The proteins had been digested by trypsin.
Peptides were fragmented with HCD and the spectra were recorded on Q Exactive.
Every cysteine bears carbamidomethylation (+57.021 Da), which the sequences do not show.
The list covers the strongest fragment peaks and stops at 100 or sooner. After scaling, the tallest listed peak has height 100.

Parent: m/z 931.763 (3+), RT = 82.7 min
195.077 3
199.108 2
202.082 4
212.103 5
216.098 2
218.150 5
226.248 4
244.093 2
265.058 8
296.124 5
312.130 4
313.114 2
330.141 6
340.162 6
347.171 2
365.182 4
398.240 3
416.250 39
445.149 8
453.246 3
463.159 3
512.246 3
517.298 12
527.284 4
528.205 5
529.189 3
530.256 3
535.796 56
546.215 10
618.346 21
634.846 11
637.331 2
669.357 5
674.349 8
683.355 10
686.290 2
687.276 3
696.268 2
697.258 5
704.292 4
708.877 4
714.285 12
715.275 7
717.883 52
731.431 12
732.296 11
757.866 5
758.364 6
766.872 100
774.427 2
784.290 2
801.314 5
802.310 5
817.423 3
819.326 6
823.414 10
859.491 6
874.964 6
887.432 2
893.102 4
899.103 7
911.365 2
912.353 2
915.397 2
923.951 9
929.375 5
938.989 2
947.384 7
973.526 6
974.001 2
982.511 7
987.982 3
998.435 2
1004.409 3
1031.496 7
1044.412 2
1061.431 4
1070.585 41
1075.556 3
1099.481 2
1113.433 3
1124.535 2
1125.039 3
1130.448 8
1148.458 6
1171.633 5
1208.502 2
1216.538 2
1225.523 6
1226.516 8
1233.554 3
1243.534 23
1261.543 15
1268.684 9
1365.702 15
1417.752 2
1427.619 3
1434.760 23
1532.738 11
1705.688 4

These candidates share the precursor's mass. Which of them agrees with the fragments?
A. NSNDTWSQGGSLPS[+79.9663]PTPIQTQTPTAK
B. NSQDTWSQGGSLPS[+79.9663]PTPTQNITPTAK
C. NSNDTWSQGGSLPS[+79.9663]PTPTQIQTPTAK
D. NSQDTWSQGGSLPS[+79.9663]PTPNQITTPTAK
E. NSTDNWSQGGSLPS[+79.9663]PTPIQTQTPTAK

The answer is D.

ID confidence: confident, 99%
Matched peaks: 199.108 = int. PT, 202.082 = b(2), 212.103 = int. PN, 216.098 = int. SQ, 218.150 = y(2), 244.093 = int. QD, 265.058 = int. PS[+79.9663], 312.130 = b(3)-H2O, 313.114 = b(3)-NH3, 330.141 = b(3), 340.162 = int. PNQ, 398.240 = y(4)-H2O, 416.250 = y(4), 453.246 = int. PNQI, 463.159 = int. PS[+79.9663]PT, 517.298 = y(5), 527.284 = y(10)-NH3^2, 528.205 = b(5)-H2O, 529.189 = b(5)-NH3, 535.796 = y(10)^2, 546.215 = b(5), 618.346 = y(6), 634.846 = y(12)^2, 669.357 = y(13)-H3PO4^2, 714.285 = b(6)-H2O, 715.275 = b(6)-NH3, 717.883 = y(14)-H3PO4^2, 731.431 = y(7), 732.296 = b(6), 757.866 = y(14)-H2O^2, 758.364 = y(14)-NH3^2, 766.872 = y(14)^2, 774.427 = y(15)-H3PO4^2, 801.314 = b(7)-H2O, 819.326 = b(7), 823.414 = y(15)^2, 859.491 = y(8), 874.964 = y(18)-H3PO4^2, 899.103 = parent-H3PO4^3, 923.951 = y(18)^2, 929.375 = b(8)-H2O, 938.989 = y(19)-H3PO4^2, 947.384 = b(8), 973.526 = y(9), 982.511 = y(20)-H3PO4^2, 987.982 = y(19)^2, 1004.409 = b(9), 1031.496 = y(20)^2, 1061.431 = b(10), 1070.585 = y(10), 1075.556 = y(21)-H3PO4^2, 1124.535 = y(21)^2, 1125.039 = y(21)^2 iso1, 1130.448 = b(11)-H2O, 1148.458 = b(11), 1171.633 = y(11), 1233.554 = a(12), 1243.534 = b(12)-H2O, 1261.543 = b(12), 1268.684 = y(12), 1427.619 = b(14)-H3PO4, 1434.760 = y(14)-H3PO4, 1532.738 = y(14), 1705.688 = b(16)-H2O